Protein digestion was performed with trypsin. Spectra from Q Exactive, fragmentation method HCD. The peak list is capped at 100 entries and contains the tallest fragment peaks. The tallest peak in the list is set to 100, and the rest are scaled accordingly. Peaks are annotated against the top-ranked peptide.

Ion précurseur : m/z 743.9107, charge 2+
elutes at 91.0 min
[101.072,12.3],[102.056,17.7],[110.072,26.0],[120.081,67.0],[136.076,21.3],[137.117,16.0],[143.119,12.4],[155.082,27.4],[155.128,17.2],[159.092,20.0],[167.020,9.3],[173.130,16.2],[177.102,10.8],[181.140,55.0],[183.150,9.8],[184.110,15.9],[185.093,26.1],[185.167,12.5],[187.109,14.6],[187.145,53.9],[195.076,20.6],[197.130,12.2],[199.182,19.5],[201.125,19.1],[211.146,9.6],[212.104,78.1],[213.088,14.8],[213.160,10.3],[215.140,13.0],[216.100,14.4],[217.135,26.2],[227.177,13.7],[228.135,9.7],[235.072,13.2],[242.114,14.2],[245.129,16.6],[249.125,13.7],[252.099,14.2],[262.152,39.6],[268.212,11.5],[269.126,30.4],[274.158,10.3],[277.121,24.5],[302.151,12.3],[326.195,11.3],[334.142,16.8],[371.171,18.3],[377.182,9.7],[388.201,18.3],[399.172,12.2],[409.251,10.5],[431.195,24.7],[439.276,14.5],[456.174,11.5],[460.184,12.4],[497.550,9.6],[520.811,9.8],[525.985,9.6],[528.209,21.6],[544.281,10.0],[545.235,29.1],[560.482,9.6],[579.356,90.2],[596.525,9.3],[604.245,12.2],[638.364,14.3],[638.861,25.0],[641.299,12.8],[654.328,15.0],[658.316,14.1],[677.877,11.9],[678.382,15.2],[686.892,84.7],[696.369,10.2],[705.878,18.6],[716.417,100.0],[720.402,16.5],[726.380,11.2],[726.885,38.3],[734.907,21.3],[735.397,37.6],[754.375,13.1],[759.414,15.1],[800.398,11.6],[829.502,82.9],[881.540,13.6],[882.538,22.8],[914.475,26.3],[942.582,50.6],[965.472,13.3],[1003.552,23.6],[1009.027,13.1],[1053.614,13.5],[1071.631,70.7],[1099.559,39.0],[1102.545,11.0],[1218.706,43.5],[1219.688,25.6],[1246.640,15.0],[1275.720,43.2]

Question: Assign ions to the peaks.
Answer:
y1: 181.140
y3: 409.251
y5: 579.356
y6: 716.417
y7: 829.502
y8: 942.582
y9: 1071.631
y10: 1218.706
y11: 1275.720
y11++: 638.364
y12++: 686.892
b2: 212.104
b3: 269.126
b5: 545.235
b6: 658.316
y9-H2O: 1053.614
y12-H2O++: 677.877
y12-NH3++: 678.382
b2-NH3: 195.076
b3-NH3: 252.099
b4-NH3: 399.172
b5-NH3: 528.209
b6-NH3: 641.299
b7-NH3: 754.375
a2: 184.110
p-H2O++: 734.907
p-NH3++: 735.397
int(PG): 155.082
int(II-CO): 199.182
int(II): 227.177
int(FE-CO): 249.125
int(FE): 277.121
int(PGF): 302.151
int(GFE): 334.142
int(PGFE): 431.195
int(PGFEI): 544.281
Imm-E: 102.056
Imm-H: 110.072
Imm-F: 120.081

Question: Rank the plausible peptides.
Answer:
#1 NPGFEIIHGLLDR[Label:13C(6)] | almost certain, 99%

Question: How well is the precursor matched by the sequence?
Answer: m/z (calc) = 743.9090; error = +2.2 ppm.